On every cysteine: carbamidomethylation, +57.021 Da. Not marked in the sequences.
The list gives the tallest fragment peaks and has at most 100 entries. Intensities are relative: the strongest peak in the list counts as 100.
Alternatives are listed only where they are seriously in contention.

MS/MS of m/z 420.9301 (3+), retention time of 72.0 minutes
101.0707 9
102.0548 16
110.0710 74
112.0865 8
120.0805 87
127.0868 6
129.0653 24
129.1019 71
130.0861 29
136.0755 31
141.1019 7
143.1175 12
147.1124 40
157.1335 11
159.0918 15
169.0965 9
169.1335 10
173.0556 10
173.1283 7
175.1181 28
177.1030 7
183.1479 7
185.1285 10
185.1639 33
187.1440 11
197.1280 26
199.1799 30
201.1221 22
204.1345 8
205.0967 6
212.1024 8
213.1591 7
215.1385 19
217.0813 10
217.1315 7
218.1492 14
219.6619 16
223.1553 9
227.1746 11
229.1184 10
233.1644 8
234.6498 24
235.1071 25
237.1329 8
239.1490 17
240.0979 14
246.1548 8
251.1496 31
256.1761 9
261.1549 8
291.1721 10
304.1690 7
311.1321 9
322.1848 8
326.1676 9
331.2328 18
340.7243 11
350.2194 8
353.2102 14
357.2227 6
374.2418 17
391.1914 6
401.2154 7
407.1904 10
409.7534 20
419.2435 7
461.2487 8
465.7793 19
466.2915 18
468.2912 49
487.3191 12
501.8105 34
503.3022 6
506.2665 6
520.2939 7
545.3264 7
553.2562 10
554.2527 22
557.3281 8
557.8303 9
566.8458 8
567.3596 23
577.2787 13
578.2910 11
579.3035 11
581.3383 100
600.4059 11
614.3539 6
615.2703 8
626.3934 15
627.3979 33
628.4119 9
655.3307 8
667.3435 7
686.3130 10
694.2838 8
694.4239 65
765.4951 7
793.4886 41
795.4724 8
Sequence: VRPIDLVHLAK (confidence 99%)
Mods: none
Theoretical neutral mass: 1259.7714 Da
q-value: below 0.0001
Order taken from the database: V1-R2, P3-I4
Labelled peaks: 110.0710 is Imm-H | 112.0865 is Imm-R-NH3 | 120.0805 is b2-NH3 2+ | 129.1019 is y1-H2O | 130.0861 is y1-NH3 | 147.1124 is y1 | 201.1221 is y2-NH3 | 218.1492 is y2 | 234.6498 is y4 2+ | 239.1490 is b2-NH3 | 256.1761 is b2 | 291.1721 is b5 2+ | 322.1848 is int HLA | 326.1676 is int PID | 331.2328 is y3 | 340.7243 is y6 2+ | 350.2194 is int LVH | 465.7793 is b8 2+ | 468.2912 is y4 | 503.3022 is y9 2+ | 557.8303 is b10 2+ | 567.3596 is y5 | 581.3383 is b5 | 694.4239 is b6 | 765.4951 is a7 | 793.4886 is b7 | 795.4724 is y7

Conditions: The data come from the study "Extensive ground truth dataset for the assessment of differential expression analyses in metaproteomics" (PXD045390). Proteins were cut into peptides with trypsin. Acquired on Orbitrap Exploris 480 with HCD.